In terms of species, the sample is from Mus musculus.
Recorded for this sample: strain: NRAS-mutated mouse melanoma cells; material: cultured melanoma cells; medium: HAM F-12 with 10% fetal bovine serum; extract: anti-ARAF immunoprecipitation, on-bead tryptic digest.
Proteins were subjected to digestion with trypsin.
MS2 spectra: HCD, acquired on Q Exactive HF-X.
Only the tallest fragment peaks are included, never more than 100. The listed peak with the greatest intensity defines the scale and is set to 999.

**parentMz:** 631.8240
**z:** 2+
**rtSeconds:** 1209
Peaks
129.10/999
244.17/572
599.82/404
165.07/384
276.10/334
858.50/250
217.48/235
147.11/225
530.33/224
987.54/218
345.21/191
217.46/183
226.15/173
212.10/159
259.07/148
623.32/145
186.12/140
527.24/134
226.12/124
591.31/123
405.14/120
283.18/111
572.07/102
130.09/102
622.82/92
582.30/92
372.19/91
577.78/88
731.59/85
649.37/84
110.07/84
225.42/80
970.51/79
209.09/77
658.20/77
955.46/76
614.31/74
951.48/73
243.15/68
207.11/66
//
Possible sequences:
#1 M[+15.9949]QENITGKTPK (prob. 99%)
Theoretical neutral mass: 1261.6336 Da
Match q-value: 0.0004
Taxon: Mus musculus
Neutral mass: 1261.633 Da
Stretches of unproven order: M1-Q2, N4-T6, G7-K8
Fragment matches:
y1-H2O	129.10
y1-NH3	130.09
y1	147.11
b2-CH4SO	212.10
y2-H2O	226.15
y2	244.17
b2-NH3	259.07
b2	276.10
y3	345.21
b3	405.14
y5	530.33
precursor-CH4SO^2	599.82
precursor-H2O^2	622.82
precursor-NH3^2	623.32
y8	858.50
y9-NH3	970.51
y9	987.54